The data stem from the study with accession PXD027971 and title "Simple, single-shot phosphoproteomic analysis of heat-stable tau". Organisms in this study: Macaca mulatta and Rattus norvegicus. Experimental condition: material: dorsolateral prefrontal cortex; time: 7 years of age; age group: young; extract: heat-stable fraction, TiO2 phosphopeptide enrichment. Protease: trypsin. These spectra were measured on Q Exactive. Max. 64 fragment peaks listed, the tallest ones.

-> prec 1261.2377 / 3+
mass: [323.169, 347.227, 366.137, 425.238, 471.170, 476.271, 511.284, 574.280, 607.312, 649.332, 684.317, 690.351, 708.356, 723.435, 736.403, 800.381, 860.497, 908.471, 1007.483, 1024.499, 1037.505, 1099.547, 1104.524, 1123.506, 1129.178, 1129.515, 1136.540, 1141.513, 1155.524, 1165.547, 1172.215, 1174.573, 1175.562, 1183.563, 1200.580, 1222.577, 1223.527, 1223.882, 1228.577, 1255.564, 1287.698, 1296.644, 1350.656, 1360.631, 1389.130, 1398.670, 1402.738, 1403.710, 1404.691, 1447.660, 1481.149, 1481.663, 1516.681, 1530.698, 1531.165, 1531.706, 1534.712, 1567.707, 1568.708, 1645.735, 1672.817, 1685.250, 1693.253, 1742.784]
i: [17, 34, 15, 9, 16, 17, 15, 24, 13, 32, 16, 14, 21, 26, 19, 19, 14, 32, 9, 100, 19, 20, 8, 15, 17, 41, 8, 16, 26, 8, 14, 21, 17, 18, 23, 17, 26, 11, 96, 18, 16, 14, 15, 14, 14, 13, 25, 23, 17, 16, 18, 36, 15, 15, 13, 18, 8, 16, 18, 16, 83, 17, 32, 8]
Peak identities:
347.227	y3 +SLK
476.271	y4 +E
607.312	y5 +M
708.356	y6 +T
908.471	y8 +SL
1037.505	y9 +E
1174.573	y10 +H
1360.631	y12 +GE
1447.660	y13 +S
1534.712	y14 +S
511.284	b5
723.435	b7 +LV
860.497	b8 +H
1287.698	b12
1402.738	b13 +D
1481.149	b26++
690.351	y6-H2O
1516.681	y14-H2O
1645.735	y15-H2O
1141.513	y20-H3PO4++
1530.698	y27-H3PO4++
1693.253	y30-H3PO4++
1228.577	p-H3PO4+++
1255.564	p-NH3+++
425.238	int(PDLV)
1481.663	b26++ iso1
Top candidate: VAKPDLVHQEAVDKEES[+79.9663]YESSGEHESLTMESLK - 0.60; or VAKPDLVHQEAVDKEESYES[+79.9663]SGEHESLTMESLK - 0.25; or VAKPDLVHQEAVDKEESYESS[+79.9663]GEHESLTMESLK - 0.10
Measured neutral mass: 3780.691 Da